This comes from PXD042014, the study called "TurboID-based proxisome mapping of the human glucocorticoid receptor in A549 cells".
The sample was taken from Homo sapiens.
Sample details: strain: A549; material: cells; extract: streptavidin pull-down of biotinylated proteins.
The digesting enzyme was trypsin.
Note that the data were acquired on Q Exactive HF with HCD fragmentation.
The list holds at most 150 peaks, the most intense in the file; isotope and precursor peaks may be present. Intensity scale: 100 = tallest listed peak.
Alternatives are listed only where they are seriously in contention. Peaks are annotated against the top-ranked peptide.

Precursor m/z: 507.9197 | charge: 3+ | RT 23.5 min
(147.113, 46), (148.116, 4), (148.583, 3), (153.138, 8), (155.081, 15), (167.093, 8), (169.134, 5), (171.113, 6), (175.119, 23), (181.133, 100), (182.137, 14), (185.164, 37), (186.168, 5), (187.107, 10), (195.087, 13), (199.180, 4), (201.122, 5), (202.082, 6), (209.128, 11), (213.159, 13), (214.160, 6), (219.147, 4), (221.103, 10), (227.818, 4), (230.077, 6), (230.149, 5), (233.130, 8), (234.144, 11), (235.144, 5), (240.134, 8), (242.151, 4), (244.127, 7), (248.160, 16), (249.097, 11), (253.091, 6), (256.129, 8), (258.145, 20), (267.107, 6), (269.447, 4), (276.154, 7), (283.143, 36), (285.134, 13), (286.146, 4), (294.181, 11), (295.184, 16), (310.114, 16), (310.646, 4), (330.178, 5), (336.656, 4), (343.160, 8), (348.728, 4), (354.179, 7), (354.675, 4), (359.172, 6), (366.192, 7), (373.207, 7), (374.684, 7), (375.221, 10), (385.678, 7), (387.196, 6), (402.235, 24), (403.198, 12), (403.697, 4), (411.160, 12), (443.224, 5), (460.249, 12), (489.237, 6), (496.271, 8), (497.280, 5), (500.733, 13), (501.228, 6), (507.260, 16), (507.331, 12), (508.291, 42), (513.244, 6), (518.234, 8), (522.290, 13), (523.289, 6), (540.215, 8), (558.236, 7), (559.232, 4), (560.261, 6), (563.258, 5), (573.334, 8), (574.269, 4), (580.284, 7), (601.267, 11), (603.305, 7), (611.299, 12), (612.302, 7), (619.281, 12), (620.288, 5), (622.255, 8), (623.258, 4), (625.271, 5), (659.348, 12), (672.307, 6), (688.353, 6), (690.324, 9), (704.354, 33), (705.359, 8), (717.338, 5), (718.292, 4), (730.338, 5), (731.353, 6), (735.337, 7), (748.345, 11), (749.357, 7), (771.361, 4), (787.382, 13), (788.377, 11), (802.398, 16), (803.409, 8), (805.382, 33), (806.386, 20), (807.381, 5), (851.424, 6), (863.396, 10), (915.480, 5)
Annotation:
ion	m/z
y1	147.113
y2	276.154
y3	375.221
y4	522.290
y5	659.348
y5²⁺	330.178
b2	155.081
b6	622.255
b7	735.337
b8	863.396
b9²⁺	500.733
b10²⁺	574.269
y2-H2O	258.145
y10-NH3²⁺	611.299
b7-H2O²⁺	359.172
a3	256.129
y1 iso1	148.116
y4 iso1	523.289
b6 iso1	623.258
Matches: {"GPEHSNIQHFVEK": 0.99}
Chemical formula: C67H100N20O21; Precursor error: +0.1 ppm; Share of listed intensity explained: 17%; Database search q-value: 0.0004; Precursor neutral mass: 1520.737 Da; Order not fixed by the main ion series: G1-P2, E3-N6
Likely also present: VLNDINQAK [z=2] - b2 213.159, y4 460.249, y5 573.334, y7 802.398, y8 915.480